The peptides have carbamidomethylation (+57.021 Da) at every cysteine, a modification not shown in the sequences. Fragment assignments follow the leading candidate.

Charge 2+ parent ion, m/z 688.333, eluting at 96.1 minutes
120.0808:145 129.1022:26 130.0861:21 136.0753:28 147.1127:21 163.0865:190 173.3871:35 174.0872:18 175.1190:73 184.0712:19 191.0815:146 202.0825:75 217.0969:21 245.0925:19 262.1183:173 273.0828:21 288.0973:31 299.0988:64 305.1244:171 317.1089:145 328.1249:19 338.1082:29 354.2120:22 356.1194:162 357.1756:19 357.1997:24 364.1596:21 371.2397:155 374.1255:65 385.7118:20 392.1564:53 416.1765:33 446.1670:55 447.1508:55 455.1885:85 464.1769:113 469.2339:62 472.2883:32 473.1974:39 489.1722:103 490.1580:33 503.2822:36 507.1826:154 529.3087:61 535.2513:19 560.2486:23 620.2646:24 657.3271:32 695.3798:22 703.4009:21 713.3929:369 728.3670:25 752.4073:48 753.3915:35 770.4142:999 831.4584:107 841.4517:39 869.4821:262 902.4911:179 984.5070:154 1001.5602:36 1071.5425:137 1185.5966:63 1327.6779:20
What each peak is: 175.1190 (y1), 371.2397 (y3), 472.2883 (y4), 529.3087 (y5), 713.3929 (y7), 357.1997 (y7++), 770.4142 (y8), 385.7118 (y8++), 869.4821 (y9), 984.5070 (y10), 1071.5425 (y11), 191.0815 (b1), 305.1244 (b2), 392.1564 (b3), 507.1826 (b4), 354.2120 (y3-NH3), 695.3798 (y7-H2O), 752.4073 (y8-H2O), 753.3915 (y8-NH3), 288.0973 (b2-NH3), 489.1722 (b4-H2O), 490.1580 (b4-NH3), 163.0865 (a1), 364.1596 (a3), 174.0872 (internal-NS-CO), 184.0712 (internal-NS-H2O), 202.0825 (internal-NS), 299.0988 (internal-NSD-H2O), 317.1089 (internal-NSD), 416.1765 (internal-NSDV), 120.0808 (immonium F)
Shortlist: {"(carb)-FNSDVGPSGTPVR": "85%"}
Modified residues: carbamylation on the N-terminus; Molecular formula: C58H90N18O21; Theoretical neutral mass: 1374.6528 Da; Matched intensity: 69%; Cleavages seen: 10 of 12; Observed mass: 1374.651 Da; Residues the ladder does not order: P7-S8, P11-V12

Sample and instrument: Conditions of this sample: organism: human gut microbiota; material: fecal microbes (stool). The protein sample was treated with trypsin for digestion. Fragment spectra were generated by HCD and measured on Orbitrap Fusion.